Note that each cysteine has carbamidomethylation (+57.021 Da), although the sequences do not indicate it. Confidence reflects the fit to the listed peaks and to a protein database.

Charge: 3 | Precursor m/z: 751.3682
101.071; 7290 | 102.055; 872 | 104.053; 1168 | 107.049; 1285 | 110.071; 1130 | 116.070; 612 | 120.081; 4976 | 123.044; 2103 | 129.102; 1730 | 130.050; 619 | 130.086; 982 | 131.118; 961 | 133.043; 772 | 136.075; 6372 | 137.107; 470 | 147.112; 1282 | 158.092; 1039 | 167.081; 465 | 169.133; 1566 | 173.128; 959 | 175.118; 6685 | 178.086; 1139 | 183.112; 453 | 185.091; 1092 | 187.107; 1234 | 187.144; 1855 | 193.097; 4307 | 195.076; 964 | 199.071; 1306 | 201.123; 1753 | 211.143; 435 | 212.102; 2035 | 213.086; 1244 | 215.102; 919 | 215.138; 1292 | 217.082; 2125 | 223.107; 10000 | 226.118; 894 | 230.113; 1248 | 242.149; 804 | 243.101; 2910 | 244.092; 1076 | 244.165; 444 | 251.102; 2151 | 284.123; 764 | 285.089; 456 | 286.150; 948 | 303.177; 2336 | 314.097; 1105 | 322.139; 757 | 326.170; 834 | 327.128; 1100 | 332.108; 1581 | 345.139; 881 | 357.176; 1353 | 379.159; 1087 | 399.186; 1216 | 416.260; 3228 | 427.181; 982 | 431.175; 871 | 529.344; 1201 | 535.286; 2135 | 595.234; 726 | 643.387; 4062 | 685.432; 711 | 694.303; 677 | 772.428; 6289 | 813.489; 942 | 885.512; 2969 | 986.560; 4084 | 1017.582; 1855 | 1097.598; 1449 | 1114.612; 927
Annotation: 223.11 (a_2), 101.07 (immonium Q), 175.12 (y_1), 136.08 (immonium Y), 772.43 (y_6), 986.56 (y_8), 643.39 (y_5), 416.26 (y_3), 885.51 (y_7), 303.18 (y_2), 251.10 (b_2), 217.08 (TD internal), 212.10 (QT-H2O internal), 187.14 (TL-CO internal), 332.11 (DTD internal), 1097.60 (y_9-NH3), 357.18 (DLQ internal), 199.07 (TD-H2O internal), 215.14 (TL internal), 230.11 (QT internal), 187.11 (DV-CO internal), 529.34 (y_4), 314.10 (DTD-H2O internal), 327.13 (QTD-H2O internal), 379.16 (b_3), 244.09 (EN internal), 158.09 (y_1-NH3), 286.15 (y_2-NH3), 1114.61 (y_9), 215.10 (DV internal), 345.14 (QTD internal), 102.06 (immonium E), 431.18 (TDVD internal), 242.15 (LQ internal), 595.23 (b_5), 694.30 (b_6)
Matches:
1. SYQTDVDTDLQTLENILQR (secure, 99%)
Mods: none | Molecular formula: C95H154N26O37 | Monoisotopic mass: 2251.0968 Da | Precursor error: -6.2 ppm | Intensity explained: 64% | Backbone bonds with an ion: 13 of 18 | From protein: Fibrinogen gamma chain (Fgg, P02680) | Residues: 57-75 | Protein's organism: Rattus norvegicus | Measured neutral mass: 2251.083 Da | Residues whose order the peaks leave open: S1-Y2, T4-D5, D7-L10

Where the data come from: The sample comes from Rattus norvegicus. Sample conditions: method: nanoLC-MS/MS, data-dependent acquisition, label-free. Proteolysis: trypsin.